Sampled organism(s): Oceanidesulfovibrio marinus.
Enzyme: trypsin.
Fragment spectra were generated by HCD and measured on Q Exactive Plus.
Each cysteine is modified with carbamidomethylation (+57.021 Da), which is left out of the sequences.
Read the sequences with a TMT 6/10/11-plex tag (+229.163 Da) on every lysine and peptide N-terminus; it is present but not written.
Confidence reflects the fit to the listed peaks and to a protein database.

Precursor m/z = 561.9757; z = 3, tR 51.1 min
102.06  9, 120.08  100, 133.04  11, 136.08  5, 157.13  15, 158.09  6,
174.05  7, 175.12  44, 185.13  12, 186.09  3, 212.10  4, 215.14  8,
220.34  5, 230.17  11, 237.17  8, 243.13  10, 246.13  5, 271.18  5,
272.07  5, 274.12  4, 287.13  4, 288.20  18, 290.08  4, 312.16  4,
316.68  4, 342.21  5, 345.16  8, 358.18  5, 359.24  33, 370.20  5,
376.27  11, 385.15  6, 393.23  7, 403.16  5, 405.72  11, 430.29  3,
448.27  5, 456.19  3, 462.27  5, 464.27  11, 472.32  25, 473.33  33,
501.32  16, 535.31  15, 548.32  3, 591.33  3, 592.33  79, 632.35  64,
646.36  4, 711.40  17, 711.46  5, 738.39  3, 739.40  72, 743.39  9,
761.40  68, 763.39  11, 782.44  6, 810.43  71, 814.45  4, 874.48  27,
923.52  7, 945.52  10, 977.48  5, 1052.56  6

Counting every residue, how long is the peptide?
13 residues.

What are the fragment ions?
175.12 → y1
288.20 → y2
359.24 → y3
472.32 → y4
632.35 → y5
316.68 → y5++
761.40 → y6
874.48 → y7
945.52 → y8
393.23 → b1
464.27 → b2
535.31 → b3
592.33 → b4
739.40 → b5
810.43 → b6
923.52 → b7
1052.56 → b8
158.09 → y1-NH3
271.18 → y2-NH3
342.21 → y3-NH3
743.39 → y6-H2O
711.40 → a5
782.44 → a6
157.13 → AL-CO internal
185.13 → AL internal
215.14 → LE-CO internal
243.13 → LE internal
246.13 → CL-CO internal
272.07 → EC-H2O internal
274.12 → CL internal
290.08 → EC internal
345.16 → CLA internal
385.15 → LEC-H2O internal
403.16 → LEC internal
102.06 → imm(E)
120.08 → imm(F)
133.04 → imm(C(cam))
136.08 → imm(Y)
230.17 → whole tag

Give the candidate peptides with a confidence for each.
YAAGFALECLAIR [0.99]

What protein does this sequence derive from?
Phosphoenolpyruvate synthase (ppsA, A0ABX6NM34), residues 618 to 630 (shared; other genes: 1).

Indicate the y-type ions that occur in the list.
y1, y2, y3, y4, y5, y6, y7 and y8.

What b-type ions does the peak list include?
b1, b2, b3, b4, b5, b6, b7 and b8.

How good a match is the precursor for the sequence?
The mass error is +2.1 ppm, as the calculated m/z is 561.9745.